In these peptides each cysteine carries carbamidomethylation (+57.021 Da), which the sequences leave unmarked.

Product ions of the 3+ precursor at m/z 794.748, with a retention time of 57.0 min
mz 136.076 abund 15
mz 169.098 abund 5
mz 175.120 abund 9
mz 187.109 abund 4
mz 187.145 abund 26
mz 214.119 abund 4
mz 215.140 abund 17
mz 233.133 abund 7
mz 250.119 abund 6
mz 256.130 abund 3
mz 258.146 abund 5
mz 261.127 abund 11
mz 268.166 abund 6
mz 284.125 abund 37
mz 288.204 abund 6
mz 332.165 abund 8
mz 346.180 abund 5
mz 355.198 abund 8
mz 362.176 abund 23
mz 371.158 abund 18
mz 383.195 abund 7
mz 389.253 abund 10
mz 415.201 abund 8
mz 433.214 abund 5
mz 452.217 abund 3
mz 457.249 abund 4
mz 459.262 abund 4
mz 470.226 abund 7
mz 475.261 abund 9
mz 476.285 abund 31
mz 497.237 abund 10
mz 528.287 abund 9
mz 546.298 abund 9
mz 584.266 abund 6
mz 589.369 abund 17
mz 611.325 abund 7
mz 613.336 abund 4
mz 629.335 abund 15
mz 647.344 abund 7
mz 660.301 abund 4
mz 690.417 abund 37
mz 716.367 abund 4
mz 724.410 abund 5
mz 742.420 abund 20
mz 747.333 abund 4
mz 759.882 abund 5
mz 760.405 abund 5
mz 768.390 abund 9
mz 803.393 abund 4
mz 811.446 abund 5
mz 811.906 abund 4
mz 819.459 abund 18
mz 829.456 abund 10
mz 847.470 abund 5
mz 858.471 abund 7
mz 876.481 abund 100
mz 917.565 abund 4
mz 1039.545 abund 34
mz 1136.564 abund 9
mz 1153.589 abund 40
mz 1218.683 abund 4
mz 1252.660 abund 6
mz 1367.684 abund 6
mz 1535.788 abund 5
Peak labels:
  136.076 imm(Y)
  169.098 int PA
  175.120 y1
  187.145 a2
  214.119 int VN
  215.140 b2
  233.133 int IM[Oxidation]-CO
  256.130 int SPA
  261.127 int IM[Oxidation]
  284.125 int PAD
  288.204 y2
  332.165 int M[Oxidation]IA
  362.176 b3
  371.158 int SPAD
  383.195 int PADV
  389.253 y3
  433.214 int M[Oxidation]IAT
  457.249 b4-H2O
  459.262 y4-NH3
  475.261 b4
  476.285 y4
  497.237 int PADVN
  528.287 b5-H2O
  546.298 b5
  589.369 y5
  629.335 b6-H2O
  647.344 b6
  660.301 int PADVNY
  690.417 y6
  742.420 b7-H2O
  759.882 y14-NH3^2
  768.390 y14^2
  803.393 y15-NH3^2
  811.906 y15^2
  819.459 y7
  829.456 b8-H2O
  847.470 b8
  858.471 y8-H2O
  876.481 y8
  1039.545 y9
  1136.564 y10-NH3
  1153.589 y10
  1252.660 y11
  1367.684 y12
  1535.788 y14
Plausible peptides:
  TIM[Oxidation]IATISPADVNYGETLSTLR - 0.99
PTMs: oxidation on M3
Formula: C103H172N26O36S
Theoretical neutral mass: 2381.2148 Da
Matched intensity: 87%
Taxon: Homo sapiens
Measured neutral mass: 2381.222 Da
Stretches of unproven order: T1-I2, P9-A10

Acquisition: The sample was sourced from Homo sapiens. Proteolysis: trypsin. The method of fragmentation was HCD.